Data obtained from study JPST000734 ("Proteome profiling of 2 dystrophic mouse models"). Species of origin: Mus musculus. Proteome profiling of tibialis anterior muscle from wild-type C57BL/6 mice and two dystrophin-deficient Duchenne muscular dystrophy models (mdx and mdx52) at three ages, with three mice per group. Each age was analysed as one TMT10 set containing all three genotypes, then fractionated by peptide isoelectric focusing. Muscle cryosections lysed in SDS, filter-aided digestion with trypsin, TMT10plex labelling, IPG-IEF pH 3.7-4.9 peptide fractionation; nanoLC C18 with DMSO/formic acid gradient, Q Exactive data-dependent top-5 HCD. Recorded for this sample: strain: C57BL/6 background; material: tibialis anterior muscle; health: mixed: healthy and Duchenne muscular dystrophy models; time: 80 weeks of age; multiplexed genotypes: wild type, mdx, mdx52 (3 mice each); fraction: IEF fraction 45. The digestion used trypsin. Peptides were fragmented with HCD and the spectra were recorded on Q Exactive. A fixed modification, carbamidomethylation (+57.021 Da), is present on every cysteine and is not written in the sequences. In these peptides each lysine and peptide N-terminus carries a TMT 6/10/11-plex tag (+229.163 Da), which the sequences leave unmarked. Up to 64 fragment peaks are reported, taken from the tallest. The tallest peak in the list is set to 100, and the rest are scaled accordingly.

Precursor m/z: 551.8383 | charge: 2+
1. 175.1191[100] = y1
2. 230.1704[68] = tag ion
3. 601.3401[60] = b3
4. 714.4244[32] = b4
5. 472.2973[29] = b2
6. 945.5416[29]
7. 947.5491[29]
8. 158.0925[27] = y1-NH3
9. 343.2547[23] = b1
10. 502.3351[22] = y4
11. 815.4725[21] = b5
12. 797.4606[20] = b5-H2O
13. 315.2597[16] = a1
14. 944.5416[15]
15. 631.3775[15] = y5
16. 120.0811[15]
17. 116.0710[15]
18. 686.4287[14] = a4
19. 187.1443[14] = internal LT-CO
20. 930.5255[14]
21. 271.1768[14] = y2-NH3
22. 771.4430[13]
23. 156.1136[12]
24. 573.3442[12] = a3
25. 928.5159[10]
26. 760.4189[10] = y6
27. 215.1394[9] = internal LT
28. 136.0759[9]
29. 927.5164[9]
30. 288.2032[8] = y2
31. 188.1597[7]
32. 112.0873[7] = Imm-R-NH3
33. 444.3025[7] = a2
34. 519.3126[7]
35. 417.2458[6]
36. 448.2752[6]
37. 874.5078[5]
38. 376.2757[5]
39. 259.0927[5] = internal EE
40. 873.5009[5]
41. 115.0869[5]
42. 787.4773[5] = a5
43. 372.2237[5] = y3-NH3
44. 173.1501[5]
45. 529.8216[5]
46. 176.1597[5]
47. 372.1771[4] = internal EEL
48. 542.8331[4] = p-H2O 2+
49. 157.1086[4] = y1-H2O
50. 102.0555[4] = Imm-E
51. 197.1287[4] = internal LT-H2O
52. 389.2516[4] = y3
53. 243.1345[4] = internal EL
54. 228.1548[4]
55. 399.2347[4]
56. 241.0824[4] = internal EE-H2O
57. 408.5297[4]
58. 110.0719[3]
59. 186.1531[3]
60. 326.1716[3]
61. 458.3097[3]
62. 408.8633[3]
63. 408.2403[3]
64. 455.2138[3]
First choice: LEELTLR (98%)
Modified residues: only the fixed ones; Monoisotopic mass: 1101.6597 Da; Organism: Mus musculus; Observed mass: 1101.662 Da